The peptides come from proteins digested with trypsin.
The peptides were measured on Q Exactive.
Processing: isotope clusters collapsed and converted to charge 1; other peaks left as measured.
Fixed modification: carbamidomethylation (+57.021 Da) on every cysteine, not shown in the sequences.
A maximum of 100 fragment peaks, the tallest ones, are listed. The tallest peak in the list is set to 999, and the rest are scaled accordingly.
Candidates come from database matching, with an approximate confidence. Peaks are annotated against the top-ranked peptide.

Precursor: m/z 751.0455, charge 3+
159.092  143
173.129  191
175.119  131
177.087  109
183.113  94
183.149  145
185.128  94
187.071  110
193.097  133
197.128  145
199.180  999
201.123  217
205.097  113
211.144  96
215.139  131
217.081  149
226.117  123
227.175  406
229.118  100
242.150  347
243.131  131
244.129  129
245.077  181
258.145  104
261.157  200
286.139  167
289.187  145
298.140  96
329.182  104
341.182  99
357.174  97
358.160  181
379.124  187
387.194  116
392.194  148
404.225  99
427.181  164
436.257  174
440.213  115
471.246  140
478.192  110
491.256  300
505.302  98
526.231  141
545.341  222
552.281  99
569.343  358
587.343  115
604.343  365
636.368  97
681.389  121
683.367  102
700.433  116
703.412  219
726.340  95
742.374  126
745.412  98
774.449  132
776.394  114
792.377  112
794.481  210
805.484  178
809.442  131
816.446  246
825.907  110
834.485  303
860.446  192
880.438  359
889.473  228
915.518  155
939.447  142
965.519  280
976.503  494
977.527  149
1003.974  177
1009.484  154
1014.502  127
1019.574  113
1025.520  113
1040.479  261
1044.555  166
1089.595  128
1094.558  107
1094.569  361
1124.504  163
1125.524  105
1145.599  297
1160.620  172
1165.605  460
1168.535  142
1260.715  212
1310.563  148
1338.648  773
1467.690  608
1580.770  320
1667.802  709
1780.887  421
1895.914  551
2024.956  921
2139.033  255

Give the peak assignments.
261.157 = y2, 392.194 = y3, 792.377 = y6, 939.447 = y7, 1040.479 = y8, 1168.535 = y9, 1338.648 = y11, 1467.690 = y12, 1580.770 = y13, 1667.802 = y14, 1780.887 = y15, 1895.914 = y16, 2024.956 = y17, 227.175 = b2, 471.246 = b4, 244.129 = y2-NH3, 1003.974 = y17-H2O++, 199.180 = a2, 358.160 = internal LED

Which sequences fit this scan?
LLEDLSLEGLQTFREDMNK
Chance of being right: 99%

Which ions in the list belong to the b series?
b2 and b4.

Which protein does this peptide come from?
Uncharacterized protein (NEMVEDRAFT_v1g240013, A7RQP4), residues 383 to 401.

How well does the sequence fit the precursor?
theoretical_mz=751.0473; error=-2.5 ppm.

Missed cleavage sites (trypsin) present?
Uncut after R14; total 1.